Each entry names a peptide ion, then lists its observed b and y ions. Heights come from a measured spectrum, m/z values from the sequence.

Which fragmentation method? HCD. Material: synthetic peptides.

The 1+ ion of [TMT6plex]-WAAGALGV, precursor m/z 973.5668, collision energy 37
175.108	2	y2
288.192	2	y3
416.250	100	y5
487.287	90	y6
558.325	49	y7
615.345	92	b4
686.382	66	b5
799.466	14	b6
856.488	8	b7

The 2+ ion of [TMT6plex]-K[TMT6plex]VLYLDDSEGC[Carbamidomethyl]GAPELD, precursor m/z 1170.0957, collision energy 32
134.045	4	y1
247.129	13	y2
376.171	3	y3
473.224	100	y4
544.261	6	y5
587.428	19	b1
686.497	14	b2
696.911	10	b8++
761.432	27	b9++
789.943	16	b10++
799.581	22	b3
818.335	2	y8
869.958	29	b11++
898.469	84	b12++
933.987	81	b13++
962.644	18	b4
982.514	2	b14++
1047.035	21	b15++
1075.728	13	b5
1103.577	5	b16++
1190.755	19	b6
1305.782	22	b7
1392.814	5	b8
1521.856	7	b9
1578.878	5	b10
1795.930	5	b12
1866.967	7	b13

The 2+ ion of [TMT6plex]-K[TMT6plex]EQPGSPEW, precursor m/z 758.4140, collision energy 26
205.097	2	y1
334.140	2	y2
431.193	40	y3
471.295	4	b4++
499.805	9	b5++
518.225	4	y4
543.321	52	b6++
587.428	5	b1
591.848	5	b7++
656.369	100	b8++
672.299	31	y6
716.471	13	b2
800.357	4	y7
844.529	37	b3
998.604	8	b5
1085.635	44	b6
1311.731	3	b8

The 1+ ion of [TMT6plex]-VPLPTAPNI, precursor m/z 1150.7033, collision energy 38
246.145	8	y2
329.239	100	b1
343.198	49	y3
414.235	9	y4
426.291	28	b2
539.375	38	b3
612.335	13	y6
636.428	2	b4
725.419	1	y7
737.476	12	b5
808.513	5	b6

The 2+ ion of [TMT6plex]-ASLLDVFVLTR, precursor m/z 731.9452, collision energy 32
175.119	32	y1
301.207	17	b1
388.239	20	b2
501.323	14	b3
614.407	16	b4
635.388	12	y5
729.434	100	b5
734.456	97	y6
828.503	39	b6
849.483	13	y7
962.567	20	y8
975.571	44	b7
1074.640	38	b8
1075.651	33	y9
1162.683	36	y10
1187.724	20	b9
1288.771	18	b10

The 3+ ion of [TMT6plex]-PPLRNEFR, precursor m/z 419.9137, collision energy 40
175.119	100	y1
322.187	60	y2
327.223	26	b1
347.234	11	b4++
404.256	9	b5++
424.276	2	b2
451.230	9	y3
466.259	11	y7++
468.777	11	b6++
537.360	12	b3
565.273	19	y4
931.511	4	y7

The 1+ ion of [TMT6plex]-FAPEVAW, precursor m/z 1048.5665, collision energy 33
205.097	4	y1
276.134	3	y2
375.203	1	y3
377.239	68	b1
448.276	100	b2
545.328	4	b3
601.298	8	y5
672.335	3	y6
674.371	64	b4
773.440	47	b5
844.477	35	b6

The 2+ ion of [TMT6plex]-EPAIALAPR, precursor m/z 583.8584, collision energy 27
359.213	71	b1
711.424	14	b5
808.504	100	y8
824.508	14	b6
895.545	29	b7

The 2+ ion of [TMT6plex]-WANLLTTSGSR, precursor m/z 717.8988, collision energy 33
175.119	55	y1
262.151	6	y2
319.172	12	y3
406.204	17	y4
416.250	100	b1
487.287	47	b2
507.252	15	y5
601.330	57	b3
608.300	30	y6
714.414	85	b4
721.384	44	y7
827.498	58	b5
834.468	19	y8
928.545	28	b6
948.511	36	y9
1019.548	84	y10
1029.593	10	b7
1116.625	8	b8
1173.646	6	b9
1260.679	19	b10

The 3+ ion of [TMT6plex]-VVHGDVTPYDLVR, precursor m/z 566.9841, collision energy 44
175.119	15	y1
274.187	3	y2
283.187	31	b3++
311.697	15	b4++
329.239	28	b1
369.211	100	b5++
381.711	3	y6++
387.271	23	y3
418.745	2	b6++
428.307	61	b2
469.269	2	b7++
502.298	8	y4
565.366	5	b3
622.387	2	b4
665.362	10	y5
737.414	10	b5
762.414	24	y6
863.462	3	y7
962.531	2	y8
1134.579	1	y10

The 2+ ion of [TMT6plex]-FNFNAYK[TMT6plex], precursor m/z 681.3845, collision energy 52
376.276	63	y1
377.239	100	b1
491.282	93	b2
539.339	20	y2
638.350	22	b3
724.419	14	y4
752.393	27	b4
823.430	4	b5

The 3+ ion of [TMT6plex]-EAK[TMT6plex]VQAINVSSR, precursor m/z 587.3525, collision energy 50
175.119	64	y1
262.151	13	y2
349.183	11	y3
359.213	43	b1
394.258	33	b3++
430.250	20	b2
443.792	32	b4++
448.251	10	y4
507.821	100	b5++
543.340	58	b6++
562.294	12	y5
599.882	8	b7++
656.903	17	b8++
675.378	12	y6
746.416	10	y7
874.474	12	y8
973.543	11	y9